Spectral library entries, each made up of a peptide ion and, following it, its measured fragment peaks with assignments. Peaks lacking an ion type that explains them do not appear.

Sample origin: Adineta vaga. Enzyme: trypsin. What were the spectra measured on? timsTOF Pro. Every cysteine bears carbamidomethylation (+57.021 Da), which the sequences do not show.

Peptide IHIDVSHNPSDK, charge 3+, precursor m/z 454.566
223.1566	182	a2
251.1526	304	b2
300.1206	177	internal PSD
349.1716	224	y3
366.1759	243	internal HID
442.2181	180	y8^2
446.2260	999	y4
479.2603	246	b4
499.7286	497	y9^2
556.2716	281	y10^2
560.2740	703	y5
578.3227	259	b5
624.8040	214	y11^2
665.3613	324	b6
697.3251	256	y6
784.3597	474	y7
Conf.: 99%

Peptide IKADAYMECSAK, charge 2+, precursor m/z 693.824
242.1856	64	b2
313.2286	49	b3
421.1702	60	internal ADAY
428.2516	161	b4
465.2159	180	y4
499.2904	81	b5
576.2479	59	y5-18
594.2560	242	y5
637.2825	828	y11^2
662.3539	174	b6
684.8183	102	parent-18^2
725.2953	308	y6
888.3619	282	y7
922.4370	53	b8
959.3998	306	y8
1074.4260	261	y9
1127.4438	63	y10-18
1145.4601	999	y10
Conf.: 99%

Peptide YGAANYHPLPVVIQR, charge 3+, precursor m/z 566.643
221.0925	37	b2
296.1959	37	internal PVV
415.1755	42	internal NYH
416.2650	64	y3
460.1829	75	b5-17
477.2110	96	b5
486.2123	75	internal ANYH
515.3301	110	y4
529.8303	116	y9^2
614.4000	78	y5
668.3826	45	y11^2
668.8822	46	y11^2 iso1
694.4265	42	y6-17
703.8995	48	y12^2
711.4511	637	y6
739.4191	63	y13^2
739.9189	84	y13^2 iso1
759.4139	61	y14-17^2
767.9283	310	y14^2
777.3299	91	b7
824.5357	82	y7
904.5643	43	y8-17
921.5881	999	y8
1058.6532	85	y9
Conf.: 99%